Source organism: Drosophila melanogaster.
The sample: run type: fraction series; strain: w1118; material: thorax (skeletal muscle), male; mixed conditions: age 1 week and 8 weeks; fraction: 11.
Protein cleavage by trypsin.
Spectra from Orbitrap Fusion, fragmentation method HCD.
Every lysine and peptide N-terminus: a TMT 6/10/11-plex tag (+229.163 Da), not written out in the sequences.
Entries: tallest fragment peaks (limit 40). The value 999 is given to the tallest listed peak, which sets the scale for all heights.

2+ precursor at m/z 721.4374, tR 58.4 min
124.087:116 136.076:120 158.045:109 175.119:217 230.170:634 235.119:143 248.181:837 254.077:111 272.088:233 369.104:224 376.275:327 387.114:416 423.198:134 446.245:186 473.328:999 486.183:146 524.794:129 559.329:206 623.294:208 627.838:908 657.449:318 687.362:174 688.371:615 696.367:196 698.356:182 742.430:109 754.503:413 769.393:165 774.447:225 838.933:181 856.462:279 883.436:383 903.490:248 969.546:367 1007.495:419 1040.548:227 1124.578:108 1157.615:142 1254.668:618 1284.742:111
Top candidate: SELEPAIPK (confidence 99%)
Formula: C60[13C]8H114N12[15N]2O19; Monoisotopic mass: 1440.8594 Da; Precursor mass error: +0.6 ppm; Bond coverage: 7 of 8; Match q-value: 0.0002; Organism: Drosophila melanogaster; Order taken from the database: S1-E2
Ions assigned:
124.087 116 ?
136.076 120 ?
158.045 109 ?
175.119 217 ?
230.170 634 cleaved tag
235.119 143 ?
248.181 837 ?
254.077 111 ?
272.088 233 ?
369.104 224 ?
376.275 327 y1
387.114 416 ?
423.198 134 ?
446.245 186 b2
473.328 999 y2
486.183 146 ?
524.794 129 ?
559.329 206 b3
623.294 208 ?
627.838 908 ?
657.449 318 y4
687.362 174 ?
688.371 615 b4
696.367 196 ?
698.356 182 ?
742.430 109 ?
754.503 413 y5
769.393 165 ?
774.447 225 ?
838.933 181 ?
856.462 279 b6
883.436 383 ?
903.490 248 ?
969.546 367 b7
1007.495 419 ?
1040.548 227 ?
1124.578 108 ?
1157.615 142 ?
1254.668 618 ?
1284.742 111 ?